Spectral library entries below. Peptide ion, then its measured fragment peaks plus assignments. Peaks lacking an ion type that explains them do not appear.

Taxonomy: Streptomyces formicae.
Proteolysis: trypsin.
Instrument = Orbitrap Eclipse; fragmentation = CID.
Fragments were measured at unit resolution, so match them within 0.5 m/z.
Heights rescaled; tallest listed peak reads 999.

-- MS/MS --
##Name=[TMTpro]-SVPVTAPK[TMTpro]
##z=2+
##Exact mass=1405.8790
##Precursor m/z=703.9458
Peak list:
392.22 Th / 214 b1
451.29 Th / 62 y1
463.29 Th / 128 a2
473.33 Th / 130 b2-H2O
491.26 Th / 798 b2
548.41 Th / 726 y2
549.35 Th / 70 y2 13C
619.42 Th / 176 y3
687.47 Th / 125 b4
695.01 Th / 201 parent-H2O 2+
720.49 Th / 145 y4
721.30 Th / 28 y4 13C
788.50 Th / 147 b5
859.56 Th / 367 b6
860.62 Th / 66 b6 13C
916.65 Th / 999 y6
917.55 Th / 174 y6 13C
1015.63 Th / 105 y7
Conf.: 0.99

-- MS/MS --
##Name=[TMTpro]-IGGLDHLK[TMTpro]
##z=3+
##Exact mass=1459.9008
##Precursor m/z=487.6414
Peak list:
323.18 Th / 83 b4 2+
351.17 Th / 262 y3 2+
409.20 Th / 92 y4 2+
418.39 Th / 41 b1
449.28 Th / 854 b6 2+
451.34 Th / 739 y1
452.30 Th / 215 y1 13C
481.71 Th / 999 parent-H2O 3+
505.87 Th / 247 b7 2+
564.42 Th / 298 y2
565.38 Th / 49 y2 13C
701.45 Th / 70 y3
760.47 Th / 338 b5
761.52 Th / 66 b5 13C
897.49 Th / 32 b6
Conf.: 0.99

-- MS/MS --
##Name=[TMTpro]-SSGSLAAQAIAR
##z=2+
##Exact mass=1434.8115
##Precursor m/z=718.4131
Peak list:
392.21 Th / 233 b1
479.24 Th / 129 b2
605.32 Th / 61 b4-H2O
623.32 Th / 145 b4
629.51 Th / 125 y6
700.49 Th / 999 y7
709.38 Th / 733 parent-H2O 2+
736.47 Th / 262 b5
807.46 Th / 226 b6
813.51 Th / 116 y8
878.54 Th / 201 b7
957.50 Th / 245 y10
1006.59 Th / 180 b8
1044.58 Th / 571 y11
1077.59 Th / 196 b9
1190.60 Th / 180 b10
1261.68 Th / 294 b11
1262.65 Th / 69 b11 13C
Conf.: 0.99

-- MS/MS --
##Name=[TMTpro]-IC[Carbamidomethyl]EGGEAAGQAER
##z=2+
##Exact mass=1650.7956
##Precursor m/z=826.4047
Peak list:
390.51 Th / 80 a1
418.26 Th / 324 b1
560.23 Th / 125 y5
578.29 Th / 175 b2
702.42 Th / 367 y7
707.38 Th / 413 b3
764.41 Th / 90 b4
817.37 Th / 120 parent-H2O 2+
945.45 Th / 589 y10
946.50 Th / 85 y10 13C
950.41 Th / 368 b6
951.36 Th / 89 b6 13C
1021.42 Th / 179 b7
1022.39 Th / 118 b7 13C
1074.44 Th / 177 y11
1092.51 Th / 209 b8
1149.61 Th / 82 b9
1234.45 Th / 999 y12
1235.53 Th / 153 y12 13C
1277.58 Th / 89 b10
1477.66 Th / 329 b12
Conf.: 0.99